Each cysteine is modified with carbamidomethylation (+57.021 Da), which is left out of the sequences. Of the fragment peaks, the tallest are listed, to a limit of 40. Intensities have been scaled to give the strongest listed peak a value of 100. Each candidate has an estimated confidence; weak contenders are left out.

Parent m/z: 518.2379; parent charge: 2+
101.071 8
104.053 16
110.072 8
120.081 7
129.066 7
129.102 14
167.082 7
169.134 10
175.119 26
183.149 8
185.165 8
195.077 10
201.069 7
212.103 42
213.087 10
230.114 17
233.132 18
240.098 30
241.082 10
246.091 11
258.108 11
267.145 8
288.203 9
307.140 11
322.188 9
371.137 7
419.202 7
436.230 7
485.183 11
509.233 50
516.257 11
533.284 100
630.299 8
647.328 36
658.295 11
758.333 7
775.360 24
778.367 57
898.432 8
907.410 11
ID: QEMNPNFR (firm)
Mods: none
Chemical formula: C43H66N14O14S
Theoretical neutral mass: 1034.4604 Da
Explained intensity: 74%
Cleavages seen: 7 of 7
Stretches of unproven order: none
Peak labels:
* 101.07 = a1
* 104.05 = imm. M
* 120.08 = imm. F
* 175.12 = y1
* 212.10 = int. NP
* 230.11 = a2
* 240.10 = b2-H2O
* 241.08 = b2-NH3
* 246.09 = int. MN
* 258.11 = b2
* 267.15 = y4²⁺
* 322.19 = y2
* 371.14 = b3-H2O
* 419.20 = y3-NH3
* 436.23 = y3
* 485.18 = b4-H2O
* 509.23 = precursor-H2O²⁺
* 516.26 = y4-NH3
* 533.28 = y4
* 630.30 = y5-NH3
* 647.33 = y5
* 778.37 = y6
* 907.41 = y7

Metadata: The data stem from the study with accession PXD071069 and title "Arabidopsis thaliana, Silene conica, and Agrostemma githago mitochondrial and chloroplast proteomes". Sample details: organism: Arabidopsis thaliana; strain: Col-0; material: purified chloroplasts from rosette leaves; time: about 9 weeks after sowing; medium: potting mix, short day (10 h light); extract: PreOmics iST lysis, S-trap tryptic digest. Protease: trypsin. Note that the data were acquired on Q Exactive HF with HCD fragmentation.